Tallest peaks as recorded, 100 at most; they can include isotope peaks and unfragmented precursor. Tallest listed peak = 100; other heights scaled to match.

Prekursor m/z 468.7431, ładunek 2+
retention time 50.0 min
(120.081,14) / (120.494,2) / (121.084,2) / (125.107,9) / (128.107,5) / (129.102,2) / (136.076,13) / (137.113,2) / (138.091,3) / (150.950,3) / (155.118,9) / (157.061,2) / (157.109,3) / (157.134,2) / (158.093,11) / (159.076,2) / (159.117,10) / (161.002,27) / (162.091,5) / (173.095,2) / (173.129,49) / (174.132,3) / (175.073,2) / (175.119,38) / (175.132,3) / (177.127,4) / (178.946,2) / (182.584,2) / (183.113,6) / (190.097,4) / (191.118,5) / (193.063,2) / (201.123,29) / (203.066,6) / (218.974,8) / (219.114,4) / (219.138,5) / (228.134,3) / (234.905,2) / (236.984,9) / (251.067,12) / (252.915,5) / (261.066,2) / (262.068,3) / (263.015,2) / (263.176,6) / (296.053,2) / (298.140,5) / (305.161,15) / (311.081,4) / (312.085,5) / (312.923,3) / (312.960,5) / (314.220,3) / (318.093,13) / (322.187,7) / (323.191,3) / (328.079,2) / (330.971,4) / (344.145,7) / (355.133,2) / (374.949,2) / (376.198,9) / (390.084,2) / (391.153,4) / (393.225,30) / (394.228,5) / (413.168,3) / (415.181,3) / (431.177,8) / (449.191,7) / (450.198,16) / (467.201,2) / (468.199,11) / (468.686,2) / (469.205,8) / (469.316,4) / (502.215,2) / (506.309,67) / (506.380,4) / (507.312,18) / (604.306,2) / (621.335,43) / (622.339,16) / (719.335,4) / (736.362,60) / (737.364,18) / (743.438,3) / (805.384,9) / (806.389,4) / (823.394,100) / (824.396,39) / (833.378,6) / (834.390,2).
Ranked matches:
* LSDDIAFR (confident)
Mods: none; Cleavages seen: 7 of 7; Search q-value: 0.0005; Order not fixed by the main ion series: none
Matched peaks:
120.081 → imm. F
121.084 → imm. F isotope
157.109 → y1-H2O
158.093 → y1-NH3
173.129 → a2
174.132 → a2 isotope
175.073 → int(SD-CO)
175.119 → y1
183.113 → b2-H2O
191.118 → int(AF-CO)
201.123 → b2
203.066 → int(SD)
219.114 → int(AF)
298.140 → b3-H2O
305.161 → y2-NH3
318.093 → int(SDD)
322.187 → y2
323.191 → y2 isotope
344.145 → int(DDI)
376.198 → y3-NH3
393.225 → y3
394.228 → y3 isotope
413.168 → b4-H2O
415.181 → int(DDIA)
431.177 → b4
506.309 → y4
507.312 → y4 isotope
604.306 → y5-NH3
621.335 → y5
622.339 → y5 isotope
719.335 → y6-NH3
736.362 → y6
737.364 → y6 isotope
805.384 → y7-H2O
806.389 → y7-H2O isotope
823.394 → y7
824.396 → y7 isotope

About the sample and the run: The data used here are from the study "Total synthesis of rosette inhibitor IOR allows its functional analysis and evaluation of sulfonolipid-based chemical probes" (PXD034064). The digesting enzyme was trypsin.